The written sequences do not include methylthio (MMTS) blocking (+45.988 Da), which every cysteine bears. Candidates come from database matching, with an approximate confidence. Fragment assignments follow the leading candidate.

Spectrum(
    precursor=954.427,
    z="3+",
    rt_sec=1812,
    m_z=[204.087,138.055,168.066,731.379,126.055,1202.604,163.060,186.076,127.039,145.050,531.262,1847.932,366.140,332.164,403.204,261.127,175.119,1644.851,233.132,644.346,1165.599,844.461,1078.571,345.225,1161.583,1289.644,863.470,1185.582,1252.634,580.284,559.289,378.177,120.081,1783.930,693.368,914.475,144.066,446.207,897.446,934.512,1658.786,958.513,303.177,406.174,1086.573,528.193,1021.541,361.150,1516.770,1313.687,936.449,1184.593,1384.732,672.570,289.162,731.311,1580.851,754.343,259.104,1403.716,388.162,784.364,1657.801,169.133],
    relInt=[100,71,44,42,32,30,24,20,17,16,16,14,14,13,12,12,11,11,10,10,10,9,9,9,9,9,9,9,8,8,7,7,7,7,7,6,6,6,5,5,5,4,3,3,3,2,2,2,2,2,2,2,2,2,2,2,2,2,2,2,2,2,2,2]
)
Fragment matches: y1 +R (175.119), y2 +N (289.162), y3 +N (403.204), y4 +Q (531.262), y5 +L (644.346), y6 +S (731.379), y7 +I (844.461), y8 +N (958.513), y9 +Q (1086.573), y11 +NL (1313.687), y12 +A (1384.732), b2 +M[+15.9949]L (261.127), b3 +A (332.164), b4 +N (446.207), b5 +L (559.289), b8 +QNI (914.475), b7-NH3 (784.364), b8-NH3 (897.446), a2 (233.132), HexNAc fragment oxonium (138.055), HexNAc fragment oxonium (144.066), HexNAc-2H2O oxonium (168.066), HexNAc-H2O oxonium (186.076), HexNAc oxonium (204.087), HexHexNAc oxonium (366.140), Hex2HexNAc oxonium (528.193), Y0 (1644.851), Y1 (1847.932)
Top candidate: M[+15.9949]LANLQN[+1216.4229]ISLQNNR - probable, 90%
Theoretical neutral mass: 2860.2642 Da
Taxon: Homo sapiens
Observed mass: 2860.259 Da

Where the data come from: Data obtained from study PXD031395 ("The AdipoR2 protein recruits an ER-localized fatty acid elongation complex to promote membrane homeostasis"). Species listed for the study: Caenorhabditis elegans and Homo sapiens. Recorded for this sample: strain: HEK293; material: cells; genotype: HA::AdipoR2 stable expression; extract: anti-HA immunoprecipitate; method: Q Exactive HF, HCD. The peptides come from proteins digested with trypsin. Tandem mass spectra were obtained by HCD.